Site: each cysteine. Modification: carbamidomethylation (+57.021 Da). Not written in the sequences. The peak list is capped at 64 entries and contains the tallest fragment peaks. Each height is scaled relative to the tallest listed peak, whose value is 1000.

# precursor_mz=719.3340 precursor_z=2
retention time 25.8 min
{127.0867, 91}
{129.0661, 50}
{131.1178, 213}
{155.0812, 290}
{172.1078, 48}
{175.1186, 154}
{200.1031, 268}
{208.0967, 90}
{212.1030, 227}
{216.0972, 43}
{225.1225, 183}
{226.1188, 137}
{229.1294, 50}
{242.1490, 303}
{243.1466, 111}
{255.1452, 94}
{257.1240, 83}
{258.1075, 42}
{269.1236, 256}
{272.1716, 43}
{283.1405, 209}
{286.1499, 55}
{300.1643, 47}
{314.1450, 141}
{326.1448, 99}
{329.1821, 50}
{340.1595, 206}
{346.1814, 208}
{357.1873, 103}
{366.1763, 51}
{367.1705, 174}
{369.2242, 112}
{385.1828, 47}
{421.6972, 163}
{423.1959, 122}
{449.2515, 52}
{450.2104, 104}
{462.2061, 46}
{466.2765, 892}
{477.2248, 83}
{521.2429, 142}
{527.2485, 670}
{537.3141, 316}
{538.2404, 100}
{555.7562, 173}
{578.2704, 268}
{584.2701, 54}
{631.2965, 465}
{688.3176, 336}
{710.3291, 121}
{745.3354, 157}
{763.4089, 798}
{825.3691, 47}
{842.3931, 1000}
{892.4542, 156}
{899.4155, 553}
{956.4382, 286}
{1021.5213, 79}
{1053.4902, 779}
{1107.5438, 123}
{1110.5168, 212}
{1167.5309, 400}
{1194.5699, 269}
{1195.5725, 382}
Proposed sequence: AGAAGGPGGPGGPGMGNR, near certain
PTMs: none
Calculated mass: 1436.6579 Da
Precursor error: -3.1 ppm
Bonds covered: 14 of 17
From protein: Small ribosomal subunit protein uS5 (RPS2, P15880)
Location: 5-22
What each peak is:
ion	m/z
int GP-CO	127.0867
b2	129.0661
int GP	155.0812
a3	172.1078
y1	175.1186
b3	200.1031
int GGP	212.1030
int GAAG	257.1240
int GGPG	269.1236
int AGGP	283.1405
y3	346.1814
a6	357.1873
int PGGPG	366.1763
b6-H2O	367.1705
b6	385.1828
y9^2	421.6972
int PGGPGG	423.1959
y10^2	450.2104
y4	477.2248
b8-H2O	521.2429
y12^2	527.2485
y13^2	555.7562
b9-H2O	578.2704
y14^2	584.2701
y6	631.2965
y7	688.3176
prec-H2O^2	710.3291
y8	745.3354
y9-NH3	825.3691
y9	842.3931
y10	899.4155
y11	956.4382
y12	1053.4902
y13	1110.5168
y14	1167.5309

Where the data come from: In terms of species, the sample is from Homo sapiens. Precursor fragmentation: HCD.